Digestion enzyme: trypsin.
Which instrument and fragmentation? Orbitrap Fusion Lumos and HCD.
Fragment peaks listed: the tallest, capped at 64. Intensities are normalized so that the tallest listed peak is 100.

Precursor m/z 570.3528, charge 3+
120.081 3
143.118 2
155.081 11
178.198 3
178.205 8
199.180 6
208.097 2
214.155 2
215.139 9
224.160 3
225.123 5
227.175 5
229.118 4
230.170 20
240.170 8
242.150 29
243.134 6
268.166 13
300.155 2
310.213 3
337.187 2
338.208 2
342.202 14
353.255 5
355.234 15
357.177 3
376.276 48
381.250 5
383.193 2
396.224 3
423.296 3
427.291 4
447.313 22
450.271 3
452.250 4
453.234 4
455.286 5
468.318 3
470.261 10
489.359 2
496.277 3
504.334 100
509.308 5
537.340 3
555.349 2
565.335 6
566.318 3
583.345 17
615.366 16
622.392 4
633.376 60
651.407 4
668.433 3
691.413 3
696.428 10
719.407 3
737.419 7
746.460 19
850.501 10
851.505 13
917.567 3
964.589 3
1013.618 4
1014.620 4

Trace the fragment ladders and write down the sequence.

Precursor m/z 570.3528 at 3+ works out to 1708.037 Da neutral mass.

For the y series, read from the C-terminus and start from water plus a proton (19.018):
y1 376.276: +357.258 = K(+229.16)
y2 447.313: +71.037 = A
y3 504.334: +57.021 = G
y4 633.376: +129.042 = E
y5 746.460: +113.084 = L/I
y(n) 1013.618: +267.158 = a gap (residues unknown)
From the last y ion up to MH+: 695.43 = a gap (residues unknown)

With a proton (1.007) as the starting point, the b ladder from the N-terminus reads:
b2 242.150: +241.143 = a gap, perhaps L/I + Q
b3 355.234: +113.084 = L/I
b4 468.318: +113.084 = L/I
b5 583.345: +115.027 = D
b6 696.428: +113.083 = L/I
b8 850.501: +154.073 = a gap, perhaps G + P

The complement of y 746.460 lies 113.09 from b 850.501: L/I

The steps fix [241.143 Da]LLDL[154.073 Da]LLEGAK[+229.1629], where a mass stands for residues that they leave open. L is written for L/I.

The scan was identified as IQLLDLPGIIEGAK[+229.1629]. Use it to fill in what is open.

Gap 241.143 -> IQ (241.143)
Gap 154.073 -> PG (154.074)
Its calculated mass is 1708.034 Da, and the precursor gives 1708.037.

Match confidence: 99%
Annotated peaks: y1 376.276, y2 447.313, y2²⁺ 224.160, y3 504.334, y4 633.376, y5 746.460, y8 1013.618, b2 242.150, b3 355.234, b4 468.318, b5 583.345, b6 696.428, b8 850.501, y4-H2O 615.366, y7-NH3²⁺ 450.271, b2-NH3 225.123, b3-NH3 338.208, b5-H2O 565.335, b5-NH3 566.318, a2 214.155, a5 555.349, a6 668.433, int PG 155.081, int LL-CO 199.180, int IE-CO 215.139, int LL 227.175, int LD 229.118, int IE 243.134, int LPG 268.166, int IEG 300.155, int LLD 342.202, int LPGI 381.250, int DLPG 383.193, int LLDL 455.286, int QLLD 470.261, whole tag 230.170, y8 13C 1014.620